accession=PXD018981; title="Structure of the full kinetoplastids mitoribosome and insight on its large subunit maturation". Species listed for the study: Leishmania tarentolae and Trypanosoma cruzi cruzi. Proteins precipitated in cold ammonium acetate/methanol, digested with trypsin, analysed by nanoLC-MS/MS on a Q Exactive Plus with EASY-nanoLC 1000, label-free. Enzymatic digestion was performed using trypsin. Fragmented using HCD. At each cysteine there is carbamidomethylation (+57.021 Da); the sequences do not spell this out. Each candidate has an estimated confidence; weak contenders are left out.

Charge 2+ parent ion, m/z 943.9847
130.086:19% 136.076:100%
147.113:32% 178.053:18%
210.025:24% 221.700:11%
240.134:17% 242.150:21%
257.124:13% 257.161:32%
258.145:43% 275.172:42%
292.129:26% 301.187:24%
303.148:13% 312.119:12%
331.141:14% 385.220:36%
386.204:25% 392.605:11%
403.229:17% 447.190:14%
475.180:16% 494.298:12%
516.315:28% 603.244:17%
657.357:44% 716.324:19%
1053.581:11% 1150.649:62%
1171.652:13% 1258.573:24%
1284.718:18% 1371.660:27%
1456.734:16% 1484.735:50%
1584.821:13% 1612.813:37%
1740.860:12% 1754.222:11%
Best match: (pyro)-QAEYQLQERELLQQK (very high, 99%)
Mods: cyclisation to pyroglutamate on the N-terminus; Theoretical neutral mass: 1885.9534 Da; Precursor mass error: +0.8 ppm; Species: Leishmania tarentolae; Observed mass: 1885.955 Da; Residues the ladder does not order: Q1-E3, Q7-E10
Assigned peaks:
130.086	y1-NH3
136.076	imm. Y
147.113	y1
242.150	QL internal
257.124	QQ internal
257.161	y2-H2O
258.145	y2-NH3
275.172	y2
292.129	YQ internal
312.119	b3
385.220	y3-H2O
386.204	y3-NH3
403.229	y3
447.190	a4
475.180	b4
516.315	y4
603.244	b5
716.324	b6
1171.652	y9
1258.573	b10
1284.718	y10
1371.660	b11
1484.735	b12
1612.813	b13
1740.860	b14